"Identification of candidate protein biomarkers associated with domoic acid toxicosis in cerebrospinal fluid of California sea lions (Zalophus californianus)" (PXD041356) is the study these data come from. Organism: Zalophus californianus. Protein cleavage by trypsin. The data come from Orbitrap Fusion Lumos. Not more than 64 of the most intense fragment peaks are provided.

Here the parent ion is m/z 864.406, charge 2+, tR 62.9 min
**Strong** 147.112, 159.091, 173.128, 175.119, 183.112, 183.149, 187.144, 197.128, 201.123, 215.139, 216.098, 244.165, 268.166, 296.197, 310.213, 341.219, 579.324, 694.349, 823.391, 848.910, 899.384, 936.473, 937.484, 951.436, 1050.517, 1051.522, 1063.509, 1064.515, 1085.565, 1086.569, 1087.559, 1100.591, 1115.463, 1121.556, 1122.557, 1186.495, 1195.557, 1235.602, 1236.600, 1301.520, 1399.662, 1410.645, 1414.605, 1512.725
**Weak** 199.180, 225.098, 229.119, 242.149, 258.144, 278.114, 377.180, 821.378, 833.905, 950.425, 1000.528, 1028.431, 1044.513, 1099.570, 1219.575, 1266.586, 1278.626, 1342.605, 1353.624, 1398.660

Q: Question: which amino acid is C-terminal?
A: K (lysine).

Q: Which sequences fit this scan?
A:
1. VTLLDASEYECEVEK, very high, 99%

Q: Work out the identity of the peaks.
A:
y1: 147.11
y7: 899.38
y8: 1028.43
y9: 1115.46
y10: 1186.50
y11: 1301.52
y12: 1414.61
b2: 201.12
b10: 1121.56
y2-H2O: 258.14
b2-H2O: 183.11
b3-H2O: 296.20
a2: 173.13

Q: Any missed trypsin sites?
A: There are none.

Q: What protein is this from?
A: Protein 4.1 (EPB41L1, A0A6J2FHG5), residues 151 to 165.